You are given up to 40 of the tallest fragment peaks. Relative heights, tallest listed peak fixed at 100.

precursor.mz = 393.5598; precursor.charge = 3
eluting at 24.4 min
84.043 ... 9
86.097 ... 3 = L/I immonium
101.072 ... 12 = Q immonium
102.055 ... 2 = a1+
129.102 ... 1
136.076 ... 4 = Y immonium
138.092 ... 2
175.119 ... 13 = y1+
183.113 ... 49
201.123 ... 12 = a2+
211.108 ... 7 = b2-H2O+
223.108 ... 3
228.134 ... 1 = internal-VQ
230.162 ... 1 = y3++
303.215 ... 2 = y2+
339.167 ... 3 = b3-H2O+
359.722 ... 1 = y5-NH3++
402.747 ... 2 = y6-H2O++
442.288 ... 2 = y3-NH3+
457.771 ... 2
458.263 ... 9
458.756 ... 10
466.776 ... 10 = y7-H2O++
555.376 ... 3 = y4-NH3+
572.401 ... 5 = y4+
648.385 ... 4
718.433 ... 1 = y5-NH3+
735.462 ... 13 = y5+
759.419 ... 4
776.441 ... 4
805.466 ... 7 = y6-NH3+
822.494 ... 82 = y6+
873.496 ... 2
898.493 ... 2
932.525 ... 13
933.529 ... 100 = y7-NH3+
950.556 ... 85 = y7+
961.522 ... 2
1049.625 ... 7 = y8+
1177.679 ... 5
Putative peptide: EVQSYIRKR, probability 0.99
Modifications: none
Formula: C51H87N17O15
Monoisotopic mass: 1177.6568 Da
Precursor error: +0.7 ppm
Bond coverage: 8 of 8
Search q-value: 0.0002
Organism: Homo sapiens
Neutral mass: 1177.658 Da

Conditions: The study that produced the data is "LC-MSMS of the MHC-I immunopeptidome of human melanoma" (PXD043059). Species: Homo sapiens. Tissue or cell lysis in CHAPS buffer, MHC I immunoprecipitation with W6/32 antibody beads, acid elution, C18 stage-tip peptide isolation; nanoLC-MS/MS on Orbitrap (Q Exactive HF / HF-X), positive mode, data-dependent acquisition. Sample details: extract: MHC class I immunoprecipitated peptides. Protease treatment was omitted before the peptides were measured.